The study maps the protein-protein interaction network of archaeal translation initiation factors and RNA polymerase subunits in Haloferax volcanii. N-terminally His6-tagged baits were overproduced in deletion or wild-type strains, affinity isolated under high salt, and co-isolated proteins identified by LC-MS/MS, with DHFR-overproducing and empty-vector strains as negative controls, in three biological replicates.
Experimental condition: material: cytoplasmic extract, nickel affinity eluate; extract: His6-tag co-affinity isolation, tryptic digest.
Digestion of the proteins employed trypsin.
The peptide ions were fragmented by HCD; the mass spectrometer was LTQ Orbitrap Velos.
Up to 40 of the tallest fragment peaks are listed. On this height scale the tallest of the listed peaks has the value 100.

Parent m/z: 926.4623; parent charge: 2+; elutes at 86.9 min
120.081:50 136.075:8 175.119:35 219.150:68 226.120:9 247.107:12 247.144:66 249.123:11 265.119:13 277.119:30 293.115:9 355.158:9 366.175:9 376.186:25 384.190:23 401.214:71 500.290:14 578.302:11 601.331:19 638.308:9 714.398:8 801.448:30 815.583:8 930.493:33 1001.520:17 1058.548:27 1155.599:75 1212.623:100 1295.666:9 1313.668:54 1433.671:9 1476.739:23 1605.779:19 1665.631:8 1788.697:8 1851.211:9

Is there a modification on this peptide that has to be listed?
No, nothing to report.

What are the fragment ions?
175.119 (y1 +R) | 401.214 (y3 +PE) | 601.331 (y5 +TV) | 801.448 (y7 +SL) | 930.493 (y8 +E) | 1001.520 (y9 +A) | 1058.548 (y10 +G) | 1155.599 (y11 +P) | 578.302 (y11^2) | 1212.623 (y12 +G) | 1313.668 (y13 +T) | 1476.739 (y14 +Y) | 1605.779 (y15 +E) | 247.144 (b2 +VF) | 376.186 (b3 +E) | 384.190 (y3-NH3) | 1295.666 (y13-H2O) | 219.150 (a2) | 226.120 (int. PGA) | 247.107 (int. YT-H2O) | 249.123 (int. FE-CO) | 265.119 (int. YT) | 277.119 (int. FE) | 293.115 (int. EY) | 355.158 (int. PGAE) | 120.081 (immonium F) | 136.075 (immonium Y)

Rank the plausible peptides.
VFEYTGPGAESLTVPER
Conf.: 0.99
Alternatives: none found

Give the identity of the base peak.
The peak at m/z 1212.623 is y12: the last 12 residues (GPGAESLTVPER), charge 1+.